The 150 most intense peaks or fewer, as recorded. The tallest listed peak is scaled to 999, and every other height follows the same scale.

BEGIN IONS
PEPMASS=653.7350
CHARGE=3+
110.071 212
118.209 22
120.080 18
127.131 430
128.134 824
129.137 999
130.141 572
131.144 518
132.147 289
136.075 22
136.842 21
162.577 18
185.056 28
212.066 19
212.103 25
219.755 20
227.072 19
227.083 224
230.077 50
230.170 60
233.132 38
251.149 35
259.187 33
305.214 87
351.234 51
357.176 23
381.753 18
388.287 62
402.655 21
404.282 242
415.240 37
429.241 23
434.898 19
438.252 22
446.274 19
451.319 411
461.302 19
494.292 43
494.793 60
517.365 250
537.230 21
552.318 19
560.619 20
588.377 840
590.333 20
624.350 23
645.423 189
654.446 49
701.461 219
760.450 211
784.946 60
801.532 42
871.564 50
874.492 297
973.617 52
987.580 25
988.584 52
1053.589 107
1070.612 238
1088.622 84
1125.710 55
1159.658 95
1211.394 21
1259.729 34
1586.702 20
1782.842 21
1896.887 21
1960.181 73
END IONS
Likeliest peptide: [TMTpro]-VLQDNLTAVLHK[TMTpro]
P(correct): 99%
Modified residues: a TMTpro tag on the N-terminus and a TMTpro tag on K12
Monoisotopic mass: 1958.1810 Da
Share of listed intensity explained: 82%
Backbone bonds with an ion: 11 of 11
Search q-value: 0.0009
Neutral mass: 1958.183 Da
Residues the ladder does not order: none
Interpreted peaks: [(110.071, "imm. H"), (127.131, "reporter ion"), (128.134, "reporter ion"), (129.137, "reporter ion"), (130.141, "reporter ion"), (131.144, "reporter ion"), (132.147, "reporter ion"), (230.077, "int(DN)"), (251.149, "int(LH)"), (305.214, "whole tag"), (351.234, "y3++"), (357.176, "int(LQD)"), (404.282, "b1"), (451.319, "y1"), (517.365, "b2"), (588.377, "y2"), (645.423, "b3"), (701.461, "y3"), (760.450, "b4"), (871.564, "y5"), (874.492, "b5"), (987.580, "b6"), (1070.612, "b7-H2O"), (1088.622, "b7"), (1159.658, "b8")]

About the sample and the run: Digestion: trypsin. Data acquired on Orbitrap Exploris 480. Note that fragments of known charge are reported as if singly charged.